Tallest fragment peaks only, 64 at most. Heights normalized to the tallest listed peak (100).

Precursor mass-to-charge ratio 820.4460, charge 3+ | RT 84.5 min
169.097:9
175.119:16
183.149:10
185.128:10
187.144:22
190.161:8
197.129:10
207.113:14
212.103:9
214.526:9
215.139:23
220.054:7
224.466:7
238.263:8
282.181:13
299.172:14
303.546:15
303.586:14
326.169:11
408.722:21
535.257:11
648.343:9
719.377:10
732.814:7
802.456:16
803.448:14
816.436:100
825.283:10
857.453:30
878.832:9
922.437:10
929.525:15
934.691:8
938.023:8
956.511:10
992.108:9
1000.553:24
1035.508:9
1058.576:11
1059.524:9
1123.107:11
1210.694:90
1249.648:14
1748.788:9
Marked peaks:
int. PA	169.097
y1+	175.119
int. IA	185.128
a2+	187.144
b2-H2O+	197.129
b2+	215.139
int. PIA	282.181
b3-H2O+	326.169
y7++	408.722
y4+	535.257
y5+	648.343
y6+	719.377
y7+	816.436
y8+	929.525
y9+	1000.553
y19++	1058.576
y20++	1123.107
y11+	1210.694
b11+	1249.648
Peptide call: ITENGLEIEHIPIALPAISSWR
Posterior probability: 90%
Modified residues: none | Calculated monoisotopic mass: 2458.3220 Da | Bonds covered: 10 of 21 | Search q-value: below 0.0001 | Measured neutral mass: 2458.316 Da

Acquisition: Sample species: Bos taurus. Experimental condition: strain: German Holstein; material: kidney cortex and medulla; medium: total mixed ration, 15% crude protein. Proteins were subjected to digestion with trypsin. Instrument: Q Exactive HF.